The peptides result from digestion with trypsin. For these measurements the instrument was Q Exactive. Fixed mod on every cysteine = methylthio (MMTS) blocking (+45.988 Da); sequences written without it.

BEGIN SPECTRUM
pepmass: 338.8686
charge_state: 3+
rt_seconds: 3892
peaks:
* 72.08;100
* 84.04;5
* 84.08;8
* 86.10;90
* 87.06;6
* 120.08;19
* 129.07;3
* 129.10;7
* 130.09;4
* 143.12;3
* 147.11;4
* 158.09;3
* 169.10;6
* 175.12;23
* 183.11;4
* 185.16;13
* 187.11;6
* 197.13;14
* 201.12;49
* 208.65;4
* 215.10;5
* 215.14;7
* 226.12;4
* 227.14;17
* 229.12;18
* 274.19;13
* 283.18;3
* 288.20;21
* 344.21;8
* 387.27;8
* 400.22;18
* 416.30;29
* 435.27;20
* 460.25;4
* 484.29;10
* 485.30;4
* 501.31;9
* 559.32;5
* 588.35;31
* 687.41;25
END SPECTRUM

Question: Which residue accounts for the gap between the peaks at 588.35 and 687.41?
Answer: Subtraction gives 99.06, which matches the residue mass of valine (V) (99.07).

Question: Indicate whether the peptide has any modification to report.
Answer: Modifications to report: none.

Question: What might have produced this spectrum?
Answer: VDIVGDIRK (prob. 99%)

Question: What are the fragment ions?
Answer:
147.11 y1
416.30 y3
208.65 y3^2+
588.35 y5
687.41 y6
344.21 y6^2+
215.10 b2
129.10 y1-H2O
130.09 y1-NH3
187.11 a2
201.12 int DI-CO
229.12 int DI
72.08 imm(V)
84.08 imm(K-NH3)
86.10 imm(L/I)

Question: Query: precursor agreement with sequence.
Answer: We calculate m/z 338.8696, so the error is -2.9 ppm.